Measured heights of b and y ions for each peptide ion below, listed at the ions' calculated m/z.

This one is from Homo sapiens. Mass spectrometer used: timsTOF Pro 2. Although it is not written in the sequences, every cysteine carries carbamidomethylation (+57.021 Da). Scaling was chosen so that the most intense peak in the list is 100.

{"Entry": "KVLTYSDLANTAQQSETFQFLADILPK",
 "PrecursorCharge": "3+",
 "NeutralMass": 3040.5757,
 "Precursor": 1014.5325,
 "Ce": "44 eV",
 "ions": {"244.166": [66, "y2"], "357.250": [30, "y3"], "442.302": [14, "b4"], "470.334": [73, "y4"], "585.361": [100, "y5"], "596.342": [53, "y10^2+"], "603.822": [52, "b11^2+"], "605.366": [49, "b5"], "646.866": [60, "y11^2+"], "656.398": [48, "y6"], "692.398": [12, "b6"], "703.370": [34, "b13^2+"], "711.387": [98, "y12^2+"], "754.903": [41, "y13^2+"], "767.399": [45, "b14^2+"], "769.482": [84, "y7"], "807.425": [28, "b7"], "810.915": [38, "b15^2+"], "818.933": [59, "y14^2+"], "875.436": [60, "b16^2+"], "882.962": [46, "y15^2+"], "916.550": [60, "y8"], "918.481": [73, "y16^2+"], "920.509": [77, "b8"], "925.960": [61, "b17^2+"], "991.546": [70, "b9"], "1044.609": [67, "y9"], "1061.544": [55, "y19^2+"], "1063.524": [48, "b19^2+"], "1118.086": [57, "y20^2+"], "1137.058": [42, "b20^2+"], "1191.677": [45, "y10"], "1193.600": [40, "b21^2+"], "1206.636": [23, "b11"], "1229.118": [63, "b22^2+"], "1277.674": [50, "b12"], "1286.632": [57, "b23^2+"], "1292.725": [60, "y11"], "1399.716": [62, "b25^2+"], "1405.732": [36, "b13"], "1407.714": [26, "y25^2+"], "1421.767": [34, "y12"], "1508.800": [25, "y13"], "1533.791": [29, "b14"], "1620.823": [31, "b15"]}}

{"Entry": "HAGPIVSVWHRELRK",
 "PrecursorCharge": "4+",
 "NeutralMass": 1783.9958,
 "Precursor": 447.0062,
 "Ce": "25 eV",
 "ions": {"209.103": [17, "b2"], "266.125": [16, "b3"], "363.178": [23, "b4"], "416.298": [7, "y3"], "419.754": [30, "y6^2+"], "476.262": [100, "b5"], "512.794": [26, "y7^2+"], "542.788": [23, "b10^2+"], "545.341": [15, "y4"], "562.328": [23, "y8^2+"], "575.330": [16, "b6"], "605.844": [96, "y9^2+"], "655.378": [24, "y10^2+"], "662.362": [13, "b7"], "701.442": [17, "y5"], "711.920": [11, "y11^2+"], "824.476": [10, "y14^2+"], "1024.580": [7, "y7"]}}

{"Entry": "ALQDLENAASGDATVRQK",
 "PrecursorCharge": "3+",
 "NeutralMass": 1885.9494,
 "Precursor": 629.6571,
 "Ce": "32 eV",
 "ions": {"313.187": [11, "b3"], "316.198": [17, "y5^2+"], "351.716": [23, "y6^2+"], "409.230": [22, "y7^2+"], "428.214": [21, "b4"], "431.272": [13, "y3"], "437.741": [35, "y8^2+"], "481.257": [23, "y9^2+"], "516.775": [20, "y10^2+"], "530.341": [20, "y4"], "541.298": [12, "b5"], "552.294": [58, "y11^2+"], "609.315": [76, "y12^2+"], "631.389": [16, "y5"], "670.341": [28, "b6"], "673.837": [49, "y13^2+"], "702.426": [40, "y6"], "730.379": [39, "y14^2+"], "784.384": [16, "b7"], "787.892": [92, "y15^2+"], "817.453": [29, "y7"], "851.921": [100, "y16^2+"], "855.421": [24, "b8"], "874.474": [36, "y8"], "908.463": [15, "y17^2+"], "926.458": [18, "b9"], "961.506": [36, "y9"], "1032.543": [16, "y10"], "1103.580": [13, "y11"], "1185.538": [6, "b12"], "1217.623": [10, "y12"], "1346.666": [12, "y13"]}}

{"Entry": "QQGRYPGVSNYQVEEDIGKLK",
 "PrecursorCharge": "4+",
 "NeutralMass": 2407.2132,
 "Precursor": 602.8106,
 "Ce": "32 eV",
 "ions": {"445.313": [39, "y4"], "544.268": [76, "b10^2+"], "558.397": [31, "y5"], "579.822": [100, "y10^2+"], "633.310": [19, "b5"], "661.354": [41, "y11^2+"], "673.424": [67, "y6"], "689.829": [66, "b12^2+"], "739.363": [68, "b13^2+"], "802.467": [30, "y7"], "931.509": [27, "y8"], "1030.578": [43, "y9"], "1087.528": [27, "b10"], "1158.636": [44, "y10"]}}

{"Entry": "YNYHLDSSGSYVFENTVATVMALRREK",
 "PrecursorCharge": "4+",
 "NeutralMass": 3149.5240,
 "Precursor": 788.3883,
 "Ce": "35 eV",
 "ions": {"278.114": [28, "b2"], "441.177": [19, "b3"], "501.797": [34, "y8^2+"], "519.220": [56, "b9^2+"], "562.736": [34, "b10^2+"], "578.236": [16, "b4"], "587.840": [38, "y10^2+"], "637.374": [49, "y11^2+"], "644.267": [41, "b11^2+"], "687.898": [29, "y12^2+"], "691.320": [11, "b5"], "693.802": [43, "b12^2+"], "744.919": [36, "y13^2+"], "767.336": [29, "b13^2+"], "806.347": [26, "b6"], "809.441": [93, "y14^2+"], "882.975": [100, "y15^2+"], "888.879": [7, "b15^2+"], "893.379": [16, "b7"], "932.509": [62, "y16^2+"], "980.411": [20, "b8"], "1014.041": [25, "y17^2+"], "1037.432": [22, "b9"], "1057.557": [27, "y18^2+"], "1086.068": [27, "y19^2+"], "1124.464": [10, "b10"], "1124.513": [12, "b20^2+"], "1173.099": [35, "y21^2+"], "1287.528": [22, "b11"], "1386.596": [16, "b12"]}}

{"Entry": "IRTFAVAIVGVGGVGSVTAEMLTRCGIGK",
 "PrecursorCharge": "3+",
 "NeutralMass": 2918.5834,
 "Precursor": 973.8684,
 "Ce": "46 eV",
 "ions": {"518.276": [74, "y9^2+"], "621.372": [100, "b13^2+"], "718.373": [39, "y13^2+"], "759.451": [43, "b7"], "791.419": [49, "y7"], "792.467": [62, "b17^2+"], "872.535": [31, "b8"], "904.503": [47, "y8"], "971.604": [6, "b9"], "975.001": [42, "y20^2+"], "1035.544": [35, "y9"], "1302.193": [40, "b26^2+"]}}

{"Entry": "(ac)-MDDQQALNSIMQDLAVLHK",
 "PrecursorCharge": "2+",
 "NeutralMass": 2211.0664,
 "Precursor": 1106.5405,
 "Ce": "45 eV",
 "ions": {"397.256": [55, "y3"], "404.112": [58, "b3"], "496.324": [46, "y4"], "532.171": [80, "b4"], "567.361": [100, "y5"], "660.229": [37, "b5"], "680.445": [39, "y6"], "731.266": [64, "b6"], "795.472": [62, "y7"], "844.351": [50, "b7"], "923.531": [88, "y8"], "1045.426": [18, "b9"], "1054.571": [61, "y9"], "1158.510": [23, "b10"], "1167.655": [27, "y10"], "1254.688": [21, "y11"], "1417.609": [36, "b12"]}}